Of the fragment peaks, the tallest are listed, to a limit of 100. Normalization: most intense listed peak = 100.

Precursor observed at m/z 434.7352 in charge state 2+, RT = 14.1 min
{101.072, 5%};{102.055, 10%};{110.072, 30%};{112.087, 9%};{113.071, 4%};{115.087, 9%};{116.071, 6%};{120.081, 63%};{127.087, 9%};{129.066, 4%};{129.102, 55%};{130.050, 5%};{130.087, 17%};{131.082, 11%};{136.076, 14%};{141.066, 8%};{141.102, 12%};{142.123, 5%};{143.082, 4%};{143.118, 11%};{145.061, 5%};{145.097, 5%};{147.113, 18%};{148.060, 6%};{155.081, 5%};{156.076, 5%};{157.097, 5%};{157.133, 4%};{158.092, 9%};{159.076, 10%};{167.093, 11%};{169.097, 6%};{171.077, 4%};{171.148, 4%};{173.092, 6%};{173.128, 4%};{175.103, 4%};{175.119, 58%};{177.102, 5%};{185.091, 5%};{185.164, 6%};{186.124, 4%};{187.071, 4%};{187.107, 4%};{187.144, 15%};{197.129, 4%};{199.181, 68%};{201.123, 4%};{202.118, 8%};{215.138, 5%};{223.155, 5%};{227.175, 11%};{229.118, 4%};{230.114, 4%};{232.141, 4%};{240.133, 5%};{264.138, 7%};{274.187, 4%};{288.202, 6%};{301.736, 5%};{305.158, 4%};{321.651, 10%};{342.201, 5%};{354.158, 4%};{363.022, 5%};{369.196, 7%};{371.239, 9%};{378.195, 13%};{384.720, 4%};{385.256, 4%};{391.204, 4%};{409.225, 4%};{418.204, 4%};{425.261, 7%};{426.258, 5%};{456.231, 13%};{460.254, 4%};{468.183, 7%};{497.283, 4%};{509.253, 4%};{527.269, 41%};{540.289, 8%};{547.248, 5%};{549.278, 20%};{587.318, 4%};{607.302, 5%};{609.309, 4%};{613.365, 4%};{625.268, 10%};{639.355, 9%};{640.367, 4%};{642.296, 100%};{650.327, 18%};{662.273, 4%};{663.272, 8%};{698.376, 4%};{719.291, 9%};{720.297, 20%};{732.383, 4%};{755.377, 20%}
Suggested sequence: (cam)-TAVDHIR
Confidence in the match: weak
Measured neutral mass: 867.456 Da
Fragment ions: {"imm. H": 110.072, "imm. R-NH3": 112.087, "a1": 131.082, "y1-NH3": 158.092, "b1": 159.076, "y1": 175.119, "a2": 202.118, "b2": 230.114, "y2": 288.202, "y3": 425.261, "y4": 540.289, "y5": 639.355}

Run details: Digestion was done with trypsin. Instrument = Q Exactive HF-X.